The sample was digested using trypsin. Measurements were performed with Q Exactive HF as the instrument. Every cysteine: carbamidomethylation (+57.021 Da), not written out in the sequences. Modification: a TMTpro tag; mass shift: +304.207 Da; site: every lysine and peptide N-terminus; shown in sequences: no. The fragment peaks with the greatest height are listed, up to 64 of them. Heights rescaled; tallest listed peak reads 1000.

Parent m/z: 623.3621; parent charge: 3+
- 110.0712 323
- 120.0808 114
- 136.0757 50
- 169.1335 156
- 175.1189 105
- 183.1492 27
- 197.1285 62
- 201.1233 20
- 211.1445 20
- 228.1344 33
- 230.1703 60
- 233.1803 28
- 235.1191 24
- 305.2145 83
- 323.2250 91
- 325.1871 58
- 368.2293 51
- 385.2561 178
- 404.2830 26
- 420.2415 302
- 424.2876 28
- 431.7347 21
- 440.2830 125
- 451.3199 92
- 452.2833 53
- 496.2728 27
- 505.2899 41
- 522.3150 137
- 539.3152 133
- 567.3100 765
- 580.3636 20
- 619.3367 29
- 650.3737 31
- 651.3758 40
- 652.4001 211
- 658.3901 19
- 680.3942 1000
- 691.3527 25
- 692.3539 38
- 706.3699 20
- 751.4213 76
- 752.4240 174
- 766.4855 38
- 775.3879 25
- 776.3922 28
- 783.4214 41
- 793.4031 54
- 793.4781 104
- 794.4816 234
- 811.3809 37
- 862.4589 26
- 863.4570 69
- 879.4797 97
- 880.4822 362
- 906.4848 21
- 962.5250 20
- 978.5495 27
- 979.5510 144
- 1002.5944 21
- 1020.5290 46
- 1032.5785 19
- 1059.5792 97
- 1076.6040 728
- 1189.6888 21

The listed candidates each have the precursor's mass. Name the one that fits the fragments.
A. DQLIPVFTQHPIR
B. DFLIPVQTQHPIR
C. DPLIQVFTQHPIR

The answer is B, DFLIPVQTQHPIR.

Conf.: 99%
Assigned peaks:
175.1189	y1
385.2561	y3
522.3150	y4
650.3737	y5
751.4213	y6
879.4797	y7
978.5495	y8
420.2415	b1
567.3100	b2
680.3942	b3
793.4781	b4
368.2293	y3-NH3
505.2899	y4-NH3
862.4589	y7-NH3
431.7347	y7-NH3(2+)
539.3152	a2
652.4001	a3
169.1335	int PV-CO
183.1492	int IP-CO
197.1285	int PV
211.1445	int IP
228.1344	int VQ
235.1191	int HP
325.1871	int PVQ
691.3527	int PVQTQH
110.0712	imm. H
120.0808	imm. F
305.2145	intact tag